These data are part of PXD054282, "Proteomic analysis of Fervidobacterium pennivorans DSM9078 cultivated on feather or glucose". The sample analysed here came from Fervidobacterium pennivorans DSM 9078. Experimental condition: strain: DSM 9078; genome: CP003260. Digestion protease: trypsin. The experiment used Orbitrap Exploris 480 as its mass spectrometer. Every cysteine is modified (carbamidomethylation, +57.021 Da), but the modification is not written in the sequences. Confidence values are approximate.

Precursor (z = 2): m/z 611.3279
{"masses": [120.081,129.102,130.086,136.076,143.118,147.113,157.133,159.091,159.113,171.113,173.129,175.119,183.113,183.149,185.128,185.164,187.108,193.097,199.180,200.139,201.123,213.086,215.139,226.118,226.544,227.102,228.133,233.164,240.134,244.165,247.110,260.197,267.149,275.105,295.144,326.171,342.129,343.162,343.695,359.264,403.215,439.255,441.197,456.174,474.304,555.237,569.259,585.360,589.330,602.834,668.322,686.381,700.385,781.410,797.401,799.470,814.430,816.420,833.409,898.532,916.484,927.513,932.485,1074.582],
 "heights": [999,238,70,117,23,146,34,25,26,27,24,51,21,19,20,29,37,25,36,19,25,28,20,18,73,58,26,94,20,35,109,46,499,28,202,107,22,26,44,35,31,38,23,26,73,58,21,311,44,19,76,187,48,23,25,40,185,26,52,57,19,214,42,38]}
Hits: {"FFINDPEVIK": "99%"}
Share of listed intensity explained: 66%
Backbone bonds with an ion: 8 of 9
Source protein: Multidrug-efflux transporter (Ferpe_1446, H9UDC2)
Location: 347-356
Protein's organism: Fervidobacterium pennivorans
Observed mass: 1220.641 Da
Peaks accounted for: 120.081 (immonium F); 129.102 (y1-H2O); 130.086 (y1-NH3); 147.113 (y1); 200.139 (internal-IN-CO); 213.086 (internal-DP); 227.102 (internal-PE); 228.133 (internal-IN); 260.197 (y2); 267.149 (a2); 295.144 (b2); 326.171 (internal-PEV); 342.129 (internal-DPE); 343.162 (internal-IND); 359.264 (y3); 439.255 (internal-PEVI); 441.197 (internal-DPEV); 456.174 (internal-NDPE); 585.360 (y5); 700.385 (y6); 797.401 (y7-NH3); 814.430 (y7); 927.513 (y8); 1074.582 (y9)